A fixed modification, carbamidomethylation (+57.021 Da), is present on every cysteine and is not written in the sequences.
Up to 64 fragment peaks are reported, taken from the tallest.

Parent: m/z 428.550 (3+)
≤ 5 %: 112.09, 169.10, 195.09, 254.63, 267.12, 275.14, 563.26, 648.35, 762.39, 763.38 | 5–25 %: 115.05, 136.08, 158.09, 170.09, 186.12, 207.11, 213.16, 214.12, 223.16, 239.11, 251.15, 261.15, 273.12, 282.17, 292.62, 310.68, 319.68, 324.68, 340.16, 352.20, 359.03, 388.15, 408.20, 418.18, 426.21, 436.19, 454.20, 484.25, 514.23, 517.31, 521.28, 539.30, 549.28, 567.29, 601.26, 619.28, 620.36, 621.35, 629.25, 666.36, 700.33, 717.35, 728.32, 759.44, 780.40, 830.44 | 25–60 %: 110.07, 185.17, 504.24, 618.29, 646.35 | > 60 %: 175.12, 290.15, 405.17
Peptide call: GGTTHIVNVDDR, 99%
Calculated monoisotopic mass: 1282.6266 Da
Intensity explained: 73%
Cleavages seen: 9 of 11
Precursor neutral mass: 1282.628 Da
Order not fixed by the main ion series: none
Marked peaks: 110.07 (imm H), 112.09 (imm R-NH3), 115.05 (b2), 158.09 (y1-NH3), 175.12 (y1), 185.17 (int. IV-CO), 186.12 (int. VN-CO), 213.16 (int. IV), 214.12 (int. VN), 223.16 (int. HI-CO), 239.11 (int. TH), 251.15 (int. HI), 273.12 (y2-NH3), 275.14 (b6-H2O++), 290.15 (y2), 324.68 (b7-H2O++), 340.16 (int. TTH), 352.20 (int. THI), 388.15 (y3-NH3), 405.17 (y3), 426.21 (a5), 436.19 (b5-H2O), 454.20 (b5), 484.25 (y8++), 504.24 (y4), 549.28 (b6-H2O), 567.29 (b6), 601.26 (y5-NH3), 618.29 (y5), 648.35 (b7-H2O), 666.36 (b7), 700.33 (y6-NH3), 717.35 (y6), 762.39 (b8-H2O), 763.38 (b8-NH3), 780.40 (b8), 830.44 (y7)

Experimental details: Source organism: Paracoccus denitrificans PD1222. Sample details: strain: PD1222; material: cells; time: mid-exponential phase; extract: SDS lysate, tryptic peptides (SP3). enzyme=trypsin. Instrument | Q Exactive.